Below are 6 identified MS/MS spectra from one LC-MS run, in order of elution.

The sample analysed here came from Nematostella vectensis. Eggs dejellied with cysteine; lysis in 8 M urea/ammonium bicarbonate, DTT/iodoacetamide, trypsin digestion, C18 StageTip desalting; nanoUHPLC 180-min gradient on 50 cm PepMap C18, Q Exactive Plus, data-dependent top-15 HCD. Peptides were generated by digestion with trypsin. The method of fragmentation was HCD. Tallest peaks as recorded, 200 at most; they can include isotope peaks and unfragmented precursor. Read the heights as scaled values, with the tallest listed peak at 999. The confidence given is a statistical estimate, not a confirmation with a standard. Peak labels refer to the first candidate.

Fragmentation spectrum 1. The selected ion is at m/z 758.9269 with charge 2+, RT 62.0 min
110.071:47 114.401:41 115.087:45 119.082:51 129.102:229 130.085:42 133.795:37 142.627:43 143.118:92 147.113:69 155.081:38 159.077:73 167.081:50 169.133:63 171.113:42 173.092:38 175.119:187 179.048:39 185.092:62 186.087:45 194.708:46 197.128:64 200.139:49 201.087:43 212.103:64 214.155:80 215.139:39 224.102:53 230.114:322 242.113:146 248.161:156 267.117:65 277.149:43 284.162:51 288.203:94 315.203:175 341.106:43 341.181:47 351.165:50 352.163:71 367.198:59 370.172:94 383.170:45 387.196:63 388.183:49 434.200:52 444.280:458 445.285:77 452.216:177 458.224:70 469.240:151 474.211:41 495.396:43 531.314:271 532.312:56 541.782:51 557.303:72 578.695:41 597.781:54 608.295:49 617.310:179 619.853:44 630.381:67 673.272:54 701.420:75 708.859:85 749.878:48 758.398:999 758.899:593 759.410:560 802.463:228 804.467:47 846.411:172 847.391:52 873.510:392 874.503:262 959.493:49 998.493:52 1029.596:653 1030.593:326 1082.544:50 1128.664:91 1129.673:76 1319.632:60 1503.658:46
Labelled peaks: 147.11 -> y1 +K; 248.16 -> y2 +T; 444.28 -> y4 +PV; 531.31 -> y5 +S; 630.38 -> y6 +V; 701.42 -> y7 +A; 802.46 -> y8 +T; 873.51 -> y9 +A; 1029.60 -> y11 +GV; 1128.66 -> y12 +V; 159.08 -> b2 +GT; 388.18 -> b4 +TQ; 129.10 -> y1-18; 130.09 -> y1-17; 619.85 -> y13-18^2; 242.11 -> b3-18; 370.17 -> b4-18; 469.24 -> b5-18; 143.12 -> internal VA-28; 155.08 -> internal AT-18; 167.08 -> internal SP-18; 169.13 -> internal PV-28; 171.11 -> internal VA; 173.09 -> internal AT; 185.09 -> internal SP; 197.13 -> internal PV; 212.10 -> internal TQ-18; 230.11 -> internal TQ; 284.16 -> internal VSP; 445.29 -> y4+i; 1030.59 -> y11+i; 1129.67 -> y12+i
Leading candidate: GTTQVGVATAVSPVTK at M+1
Est. probability: 0.99
Formula: C65H114N18O23 | Intensity explained: 45% | Bonds covered: 11 of 15

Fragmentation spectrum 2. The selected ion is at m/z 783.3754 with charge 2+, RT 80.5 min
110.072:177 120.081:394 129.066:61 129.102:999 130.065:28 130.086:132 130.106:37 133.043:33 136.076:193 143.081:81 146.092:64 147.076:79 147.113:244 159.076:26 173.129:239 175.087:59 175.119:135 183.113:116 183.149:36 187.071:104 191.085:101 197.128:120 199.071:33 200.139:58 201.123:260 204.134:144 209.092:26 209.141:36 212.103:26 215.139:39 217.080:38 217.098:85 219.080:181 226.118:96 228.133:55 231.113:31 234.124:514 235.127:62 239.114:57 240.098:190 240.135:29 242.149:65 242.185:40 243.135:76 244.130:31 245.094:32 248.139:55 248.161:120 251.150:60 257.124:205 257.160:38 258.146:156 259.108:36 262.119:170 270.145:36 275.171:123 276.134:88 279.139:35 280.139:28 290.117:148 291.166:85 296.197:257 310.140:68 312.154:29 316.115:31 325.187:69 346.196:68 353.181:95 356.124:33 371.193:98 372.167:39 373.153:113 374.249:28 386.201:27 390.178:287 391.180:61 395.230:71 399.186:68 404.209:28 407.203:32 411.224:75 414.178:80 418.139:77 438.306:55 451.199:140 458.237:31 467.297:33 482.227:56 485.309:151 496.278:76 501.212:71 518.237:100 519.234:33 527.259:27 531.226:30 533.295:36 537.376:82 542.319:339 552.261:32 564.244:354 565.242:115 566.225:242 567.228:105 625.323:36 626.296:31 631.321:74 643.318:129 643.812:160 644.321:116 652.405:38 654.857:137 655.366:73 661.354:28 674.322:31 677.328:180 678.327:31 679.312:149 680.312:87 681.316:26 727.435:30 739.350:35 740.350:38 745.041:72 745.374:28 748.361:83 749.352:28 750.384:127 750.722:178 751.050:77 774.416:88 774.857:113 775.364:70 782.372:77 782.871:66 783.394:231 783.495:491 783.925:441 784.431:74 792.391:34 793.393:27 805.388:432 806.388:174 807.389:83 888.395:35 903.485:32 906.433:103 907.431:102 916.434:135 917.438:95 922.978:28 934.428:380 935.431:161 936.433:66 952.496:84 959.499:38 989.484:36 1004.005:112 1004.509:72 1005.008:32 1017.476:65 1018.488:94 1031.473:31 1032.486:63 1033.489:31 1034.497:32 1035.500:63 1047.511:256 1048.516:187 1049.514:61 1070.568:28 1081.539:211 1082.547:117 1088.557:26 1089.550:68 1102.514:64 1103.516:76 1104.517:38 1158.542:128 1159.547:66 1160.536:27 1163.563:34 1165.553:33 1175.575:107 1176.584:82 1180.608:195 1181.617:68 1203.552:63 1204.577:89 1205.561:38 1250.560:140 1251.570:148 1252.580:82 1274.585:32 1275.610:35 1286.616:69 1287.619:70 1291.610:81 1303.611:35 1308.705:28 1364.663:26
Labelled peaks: 147.11 -> y1 +K; 275.17 -> y2 +Q; 564.24 -> y4 +C[+57.0215]E; 677.33 -> y5 +I; 748.36 -> y6 +A; 805.39 -> y7 +G; 934.43 -> y8 +E; 1047.51 -> y9 +L; 1175.58 -> y10 +Q; 262.12 -> b2 +NF; 390.18 -> b3 +Q; 518.24 -> b4 +Q; 631.32 -> b5 +L; 129.10 -> y1-18; 130.09 -> y1-17; 257.16 -> y2-18; 258.15 -> y2-17; 386.20 -> y3-18; 1158.54 -> y10-17; 1286.62 -> y11-17; 643.32 -> y11-18^2; 643.81 -> y11-17^2; 245.09 -> b2-17; 372.17 -> b3-18; 373.15 -> b3-17; 501.21 -> b4-17; 234.12 -> a2; 782.87 -> parent^2; 242.15 -> internal GAI; 353.18 -> internal QLE-18; 371.19 -> internal QLE; 418.14 -> internal C[+57.0215]EQ; 531.23 -> internal IC[+57.0215]EQ; 120.08 -> F immonium; 133.04 -> C(cam) immonium; 130.11 -> y1-18+i; 235.13 -> a2+i; 391.18 -> b3+i; 678.33 -> y5+i; 806.39 -> y7+i; 807.39 -> y7+2i; 935.43 -> y8+i; 936.43 -> y8+2i; 1048.52 -> y9+i; 1049.51 -> y9+2i; 1159.55 -> y10-17+i; 1176.58 -> y10+i; 1287.62 -> y11-17+i
Leading candidate: NFQQLEGAIC[+57.0215]EQK at M+1
Est. probability: 0.99
Formula: C66H105N19O23S | Intensity explained: 37% | Bonds covered: 10 of 12

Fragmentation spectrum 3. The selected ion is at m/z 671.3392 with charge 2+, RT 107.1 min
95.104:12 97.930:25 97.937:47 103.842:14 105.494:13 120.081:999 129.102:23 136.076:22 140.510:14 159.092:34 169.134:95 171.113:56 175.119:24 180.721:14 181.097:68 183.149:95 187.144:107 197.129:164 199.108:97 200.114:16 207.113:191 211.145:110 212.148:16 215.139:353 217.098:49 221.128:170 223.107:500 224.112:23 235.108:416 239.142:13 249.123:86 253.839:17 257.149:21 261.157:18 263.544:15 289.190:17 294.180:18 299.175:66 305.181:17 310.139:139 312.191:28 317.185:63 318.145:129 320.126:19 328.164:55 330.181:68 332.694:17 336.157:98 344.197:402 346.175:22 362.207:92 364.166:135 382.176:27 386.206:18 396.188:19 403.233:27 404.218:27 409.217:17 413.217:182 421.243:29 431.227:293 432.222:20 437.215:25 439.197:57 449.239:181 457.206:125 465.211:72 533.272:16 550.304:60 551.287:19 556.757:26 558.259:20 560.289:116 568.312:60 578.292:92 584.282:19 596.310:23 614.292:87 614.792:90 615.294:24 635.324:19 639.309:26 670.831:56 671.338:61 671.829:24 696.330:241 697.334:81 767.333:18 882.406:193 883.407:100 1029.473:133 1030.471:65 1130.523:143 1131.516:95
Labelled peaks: 175.12 -> y1 +R; 409.22 -> y3 +FS; 639.31 -> y5 +TE; 696.33 -> y6 +G; 882.41 -> y7 +W; 1029.47 -> y8 +F; 1130.52 -> y9 +T; 614.29 -> y10^2 +P; 211.15 -> b2 +LP; 312.19 -> b3 +T; 556.76 -> y9-18^2; 294.18 -> b3-18; 183.15 -> a2; 670.83 -> parent^2; 328.16 -> internal PTF-18; 346.18 -> internal PTF; 120.08 -> F immonium; 159.09 -> W immonium; 212.15 -> b2+i; 614.79 -> y10^2+i; 615.29 -> y10^2+2i; 671.34 -> parent^2+i; 697.33 -> y6+i; 883.41 -> y7+i; 1030.47 -> y8+i
Leading candidate: LPTFWGTEFSR at M+1
Est. probability: 0.99
Formula: C64H89N15O17 | Intensity explained: 33% | Bonds covered: 8 of 10

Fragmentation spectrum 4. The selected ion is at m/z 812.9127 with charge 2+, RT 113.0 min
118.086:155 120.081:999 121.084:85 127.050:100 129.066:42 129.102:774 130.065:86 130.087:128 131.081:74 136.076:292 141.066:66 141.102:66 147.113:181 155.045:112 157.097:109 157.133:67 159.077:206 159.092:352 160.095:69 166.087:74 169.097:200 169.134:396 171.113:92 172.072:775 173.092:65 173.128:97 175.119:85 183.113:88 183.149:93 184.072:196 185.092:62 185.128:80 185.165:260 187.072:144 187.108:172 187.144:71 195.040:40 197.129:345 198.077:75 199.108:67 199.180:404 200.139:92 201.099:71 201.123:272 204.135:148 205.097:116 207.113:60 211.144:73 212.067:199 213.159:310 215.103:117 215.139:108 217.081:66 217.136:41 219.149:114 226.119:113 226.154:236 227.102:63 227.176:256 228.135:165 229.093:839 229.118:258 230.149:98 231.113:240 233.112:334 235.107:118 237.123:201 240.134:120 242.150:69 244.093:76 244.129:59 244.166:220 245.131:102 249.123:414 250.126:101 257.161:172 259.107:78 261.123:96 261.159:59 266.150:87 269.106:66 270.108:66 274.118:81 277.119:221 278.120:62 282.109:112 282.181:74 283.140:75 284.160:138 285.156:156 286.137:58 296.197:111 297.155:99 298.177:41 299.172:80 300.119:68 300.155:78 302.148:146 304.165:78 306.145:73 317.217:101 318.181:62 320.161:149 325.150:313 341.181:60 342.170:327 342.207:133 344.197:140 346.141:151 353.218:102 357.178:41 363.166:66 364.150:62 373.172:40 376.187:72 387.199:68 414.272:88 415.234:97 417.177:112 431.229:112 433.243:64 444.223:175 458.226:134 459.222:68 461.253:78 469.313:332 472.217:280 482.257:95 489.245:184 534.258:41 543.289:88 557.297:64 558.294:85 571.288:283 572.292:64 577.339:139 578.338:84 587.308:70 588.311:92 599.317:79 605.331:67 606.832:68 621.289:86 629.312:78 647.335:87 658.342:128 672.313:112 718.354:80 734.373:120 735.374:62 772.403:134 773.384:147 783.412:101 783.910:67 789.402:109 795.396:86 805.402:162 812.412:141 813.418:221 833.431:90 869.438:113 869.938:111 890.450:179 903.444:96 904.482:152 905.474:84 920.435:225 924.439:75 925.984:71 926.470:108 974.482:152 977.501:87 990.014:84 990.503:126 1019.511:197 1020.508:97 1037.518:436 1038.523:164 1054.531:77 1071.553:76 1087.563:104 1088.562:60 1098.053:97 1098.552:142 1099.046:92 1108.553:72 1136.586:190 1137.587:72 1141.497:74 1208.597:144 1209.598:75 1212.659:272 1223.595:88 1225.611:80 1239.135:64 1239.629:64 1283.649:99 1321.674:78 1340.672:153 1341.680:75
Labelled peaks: 118.09 -> y1 +V; 233.11 -> y2 +D; 789.40 -> y7; 890.45 -> y8 +T; 1037.52 -> y9 +F; 1136.59 -> y10 +V; 1283.65 -> y11 +F; 1340.67 -> y12 +G; 172.07 -> b2 +GN; 285.16 -> b3 +I; 489.25 -> b5 +GF; 588.31 -> b6 +V; 1208.60 -> b11; 1321.67 -> b12 +L; 215.10 -> y2-18; 286.14 -> y3-18; 1019.51 -> y9-18; 155.05 -> b2-17; 325.15 -> b4-17; 472.22 -> b5-17; 571.29 -> b6-17; 718.35 -> b7-17; 257.16 -> a3; 461.25 -> a5; 300.16 -> internal DLA; 304.17 -> internal GFV; 318.18 -> internal IGF; 373.17 -> internal KED; 120.08 -> F immonium; 121.08 -> F immonium+i; 572.29 -> b6-17+i; 1020.51 -> y9-18+i; 1038.52 -> y9+i; 1137.59 -> y10+i; 1209.60 -> b11+i; 1341.68 -> y12+i
Leading candidate: GNIGFVFTKEDLADV
Est. probability: 0.99
Formula: C74H113N17O24 | Intensity explained: 24% | Bonds covered: 11 of 14 | Cleavage: one end was not made by the enzyme

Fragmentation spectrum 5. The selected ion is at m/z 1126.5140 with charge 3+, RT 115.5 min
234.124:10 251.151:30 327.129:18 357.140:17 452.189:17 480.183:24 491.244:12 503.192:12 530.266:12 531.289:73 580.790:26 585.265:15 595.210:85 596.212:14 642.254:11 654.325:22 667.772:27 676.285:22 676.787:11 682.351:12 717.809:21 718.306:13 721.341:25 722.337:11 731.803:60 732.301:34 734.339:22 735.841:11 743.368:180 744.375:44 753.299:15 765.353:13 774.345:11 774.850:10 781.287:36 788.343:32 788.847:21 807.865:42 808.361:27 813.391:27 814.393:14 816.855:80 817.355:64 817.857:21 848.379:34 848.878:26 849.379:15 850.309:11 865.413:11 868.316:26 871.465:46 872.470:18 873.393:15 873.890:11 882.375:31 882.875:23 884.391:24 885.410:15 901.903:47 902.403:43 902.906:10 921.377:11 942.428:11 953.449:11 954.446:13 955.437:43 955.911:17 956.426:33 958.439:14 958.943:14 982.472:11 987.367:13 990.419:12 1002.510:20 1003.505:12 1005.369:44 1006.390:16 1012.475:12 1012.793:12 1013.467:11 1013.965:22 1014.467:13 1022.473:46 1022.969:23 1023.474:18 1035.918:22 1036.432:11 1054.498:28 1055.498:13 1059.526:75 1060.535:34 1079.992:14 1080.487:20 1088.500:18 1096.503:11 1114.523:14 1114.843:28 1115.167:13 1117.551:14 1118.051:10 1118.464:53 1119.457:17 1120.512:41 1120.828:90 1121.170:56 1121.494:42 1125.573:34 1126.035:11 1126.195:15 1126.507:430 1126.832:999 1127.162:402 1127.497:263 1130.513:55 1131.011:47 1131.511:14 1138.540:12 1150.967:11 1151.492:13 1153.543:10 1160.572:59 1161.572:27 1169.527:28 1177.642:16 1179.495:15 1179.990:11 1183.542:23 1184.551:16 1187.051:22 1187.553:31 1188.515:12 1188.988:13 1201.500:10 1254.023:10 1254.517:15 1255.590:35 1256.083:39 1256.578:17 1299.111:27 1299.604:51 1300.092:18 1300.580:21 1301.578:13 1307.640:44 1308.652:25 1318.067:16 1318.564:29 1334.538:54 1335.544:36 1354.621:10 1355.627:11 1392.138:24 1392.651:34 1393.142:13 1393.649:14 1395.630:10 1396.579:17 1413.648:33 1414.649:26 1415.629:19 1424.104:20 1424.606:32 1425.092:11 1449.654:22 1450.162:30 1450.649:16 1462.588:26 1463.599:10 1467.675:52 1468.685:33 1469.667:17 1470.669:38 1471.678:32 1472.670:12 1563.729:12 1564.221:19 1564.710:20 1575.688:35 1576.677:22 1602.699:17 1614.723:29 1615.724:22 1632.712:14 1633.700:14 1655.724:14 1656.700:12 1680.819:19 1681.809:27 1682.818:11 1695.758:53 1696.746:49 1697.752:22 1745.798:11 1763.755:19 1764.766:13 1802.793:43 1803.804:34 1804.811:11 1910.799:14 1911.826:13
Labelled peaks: 491.24 -> y4; 721.34 -> y6 +TE; 884.39 -> y7 +Y; 955.44 -> y8 +A; 1183.54 -> y10 +EV; 1695.76 -> y14; 848.38 -> y14^2; 953.45 -> y16^2 +PL; 682.35 -> b7; 813.39 -> b8 +M; 1054.50 -> b11 +PSG; 1169.53 -> b12 +D; 585.27 -> b12^2; 1413.65 -> b14 +ML; 1470.67 -> b15 +G; 735.84 -> b15^2; 1680.82 -> b17 +PL; 1395.63 -> b14-18; 1088.50 -> b21-17^2; 814.39 -> b8+i; 848.88 -> y14^2+i; 849.38 -> y14^2+2i; 1055.50 -> b11+i; 1184.55 -> y10+i; 1414.65 -> b14+i; 1471.68 -> b15+i; 1472.67 -> b15+2i; 1681.81 -> b17+i; 1682.82 -> b17+2i
Leading candidate: KGPLNGDMPSGDMLGPLPDNWEVAYTETNEK at M+2
Est. probability: 0.85
Formula: C146H223N37O51S2 | Intensity explained: 9% | Bonds covered: 12 of 30

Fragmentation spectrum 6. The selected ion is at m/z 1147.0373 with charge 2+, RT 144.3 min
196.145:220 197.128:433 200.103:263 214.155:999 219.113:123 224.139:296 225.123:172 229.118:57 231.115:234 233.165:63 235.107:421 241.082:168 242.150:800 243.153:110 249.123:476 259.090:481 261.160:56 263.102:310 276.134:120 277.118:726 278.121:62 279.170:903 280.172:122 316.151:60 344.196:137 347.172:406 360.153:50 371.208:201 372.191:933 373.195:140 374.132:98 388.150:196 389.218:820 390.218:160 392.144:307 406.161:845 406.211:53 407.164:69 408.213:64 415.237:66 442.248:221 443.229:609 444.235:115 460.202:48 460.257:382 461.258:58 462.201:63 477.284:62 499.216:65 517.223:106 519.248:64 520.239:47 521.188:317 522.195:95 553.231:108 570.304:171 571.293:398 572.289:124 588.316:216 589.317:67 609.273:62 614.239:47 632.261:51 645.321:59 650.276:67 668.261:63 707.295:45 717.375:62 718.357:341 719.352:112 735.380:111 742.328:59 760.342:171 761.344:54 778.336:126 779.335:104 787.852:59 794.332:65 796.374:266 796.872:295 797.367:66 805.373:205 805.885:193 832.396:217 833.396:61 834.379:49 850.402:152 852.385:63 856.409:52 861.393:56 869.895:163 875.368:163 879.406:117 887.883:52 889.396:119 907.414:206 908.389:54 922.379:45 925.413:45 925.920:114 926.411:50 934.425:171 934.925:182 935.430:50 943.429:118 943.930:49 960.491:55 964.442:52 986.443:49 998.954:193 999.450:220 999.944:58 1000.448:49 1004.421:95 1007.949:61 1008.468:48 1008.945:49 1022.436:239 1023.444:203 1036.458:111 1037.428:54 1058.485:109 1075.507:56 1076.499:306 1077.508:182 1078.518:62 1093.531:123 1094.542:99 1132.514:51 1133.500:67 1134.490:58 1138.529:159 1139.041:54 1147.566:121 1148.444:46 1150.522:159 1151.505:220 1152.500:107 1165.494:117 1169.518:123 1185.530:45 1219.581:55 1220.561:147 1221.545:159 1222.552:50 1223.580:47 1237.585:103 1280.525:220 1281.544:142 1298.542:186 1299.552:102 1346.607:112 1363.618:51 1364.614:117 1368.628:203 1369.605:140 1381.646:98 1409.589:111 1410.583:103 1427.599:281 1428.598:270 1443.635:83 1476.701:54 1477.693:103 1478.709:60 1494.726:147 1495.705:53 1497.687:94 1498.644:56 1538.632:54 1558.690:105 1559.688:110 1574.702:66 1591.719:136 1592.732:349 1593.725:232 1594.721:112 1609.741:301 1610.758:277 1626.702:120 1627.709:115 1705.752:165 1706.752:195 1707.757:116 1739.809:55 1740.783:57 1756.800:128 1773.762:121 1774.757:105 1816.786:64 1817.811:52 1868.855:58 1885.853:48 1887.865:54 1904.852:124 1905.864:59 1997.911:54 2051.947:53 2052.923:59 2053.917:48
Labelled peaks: 279.17 -> y2 +FL; 408.21 -> y3 +E; 1443.64 -> y13; 1558.69 -> y14 +D; 1705.75 -> y15 +F; 1904.85 -> y17 +AQ; 2051.95 -> y18 +F; 242.15 -> b2 +QL; 389.22 -> b3 +F; 460.26 -> b4 +A; 588.32 -> b5 +Q; 735.38 -> b6 +F; 850.40 -> b7 +D; 1093.53 -> b9 +KD; 1237.59 -> b11 +GS; 1381.65 -> b13 +GS; 1494.73 -> b14 +L; 1609.74 -> b15 +D; 805.37 -> b15^2; 1756.80 -> b16 +F; 1885.85 -> b17 +E; 943.43 -> b17^2; 1007.95 -> b18^2 +E; 261.16 -> y2-18; 519.25 -> y4-18; 1816.79 -> y16-17; 908.39 -> y16-18^2; 224.14 -> b2-18; 225.12 -> b2-17; 371.21 -> b3-18; 372.19 -> b3-17; 442.25 -> b4-18; 443.23 -> b4-17; 570.30 -> b5-18; 571.29 -> b5-17; 717.38 -> b6-18; 718.36 -> b6-17; 832.40 -> b7-18; 960.49 -> b8-18; 1075.51 -> b9-18; 1076.50 -> b9-17; 1219.58 -> b11-18; 1220.56 -> b11-17; 1363.62 -> b13-18; 1364.61 -> b13-17; 1476.70 -> b14-18; 1477.69 -> b14-17; 1591.72 -> b15-18; 1592.73 -> b15-17; 796.37 -> b15-18^2; 796.87 -> b15-17^2; 1739.81 -> b16-17; 869.90 -> b16-18^2; 1868.86 -> b17-17; 934.43 -> b17-18^2; 1997.91 -> b18-17; 998.95 -> b18-18^2; 214.16 -> a2; 1138.53 -> parent-17^2; 200.10 -> internal AQ; 219.11 -> internal FA; 229.12 -> internal LD; 235.11 -> internal FD-28; 241.08 -> internal EE-18; 249.12 -> internal FE-28; 259.09 -> internal EE; 263.10 -> internal FD; 276.13 -> internal QF; 277.12 -> internal FE; 316.15 -> internal SLD; 347.17 -> internal FAQ; 374.13 -> internal DFE-18; 388.15 -> internal FEE-18; 392.14 -> internal DFE; 406.16 -> internal FEE; 462.20 -> internal AQFD; 521.19 -> internal DFEE; 553.23 -> internal FEEF; 243.15 -> b2+i; 278.12 -> internal FE+i; 280.17 -> y2+i; 373.20 -> b3-17+i; 390.22 -> b3+i; 407.16 -> internal FEE+i; 444.24 -> b4-17+i; 461.26 -> b4+i; 522.20 -> internal DFEE+i; 589.32 -> b5+i; 797.37 -> b15-17^2+i; 833.40 -> b7-18+i; 934.93 -> b17-18^2+i; 935.43 -> b17-18^2+2i; 943.93 -> b17^2+i; 999.45 -> b18-18^2+i; 999.94 -> b18-18^2+2i; 1000.45 -> b18-18^2+3i; 1077.51 -> b9-17+i; 1078.52 -> b9-17+2i; 1094.54 -> b9+i; 1559.69 -> y14+i; 1593.73 -> b15-17+i; 1594.72 -> b15-17+2i; 1610.76 -> b15+i; 1706.75 -> y15+i; 1707.76 -> y15+2i; 1905.86 -> y17+i
Leading candidate: QLFAQFDKDGSGSLDFEEFL
Est. probability: 0.99
Formula: C105H149N23O35 | Intensity explained: 69% | Bonds covered: 14 of 19 | Cleavage: one end was not made by the enzyme